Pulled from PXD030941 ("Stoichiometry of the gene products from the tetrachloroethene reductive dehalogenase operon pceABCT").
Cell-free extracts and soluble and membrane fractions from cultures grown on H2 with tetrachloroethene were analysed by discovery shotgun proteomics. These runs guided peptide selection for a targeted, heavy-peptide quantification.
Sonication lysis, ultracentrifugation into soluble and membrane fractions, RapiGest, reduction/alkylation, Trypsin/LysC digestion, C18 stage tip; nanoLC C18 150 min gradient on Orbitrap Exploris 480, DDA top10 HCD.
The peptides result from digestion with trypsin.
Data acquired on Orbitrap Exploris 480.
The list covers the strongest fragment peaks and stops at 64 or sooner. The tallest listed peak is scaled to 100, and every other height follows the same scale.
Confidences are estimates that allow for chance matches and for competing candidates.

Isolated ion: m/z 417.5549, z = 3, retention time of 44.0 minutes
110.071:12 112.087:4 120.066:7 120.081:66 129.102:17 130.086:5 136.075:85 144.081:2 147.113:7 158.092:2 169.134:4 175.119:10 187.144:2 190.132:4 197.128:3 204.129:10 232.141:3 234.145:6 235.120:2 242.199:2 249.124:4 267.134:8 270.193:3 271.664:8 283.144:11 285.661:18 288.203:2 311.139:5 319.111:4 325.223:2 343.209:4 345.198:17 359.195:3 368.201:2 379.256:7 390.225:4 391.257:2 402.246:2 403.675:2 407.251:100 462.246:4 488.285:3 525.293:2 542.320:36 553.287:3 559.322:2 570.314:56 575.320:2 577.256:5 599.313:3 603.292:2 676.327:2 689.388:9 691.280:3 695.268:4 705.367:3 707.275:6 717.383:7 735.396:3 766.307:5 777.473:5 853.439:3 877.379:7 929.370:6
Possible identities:
1) PHNILVTEDGR: 55%
Precursor neutral mass: 1249.643 Da
Identified fragments: Imm-H = 110.071 | y1 = 175.119 | y5 = 577.256 | b4 = 462.246 | Imm-R-NH3 = 112.087 | y2 = 232.141 | y6 = 676.327 | b2 = 235.120 | y1-NH3 = 158.092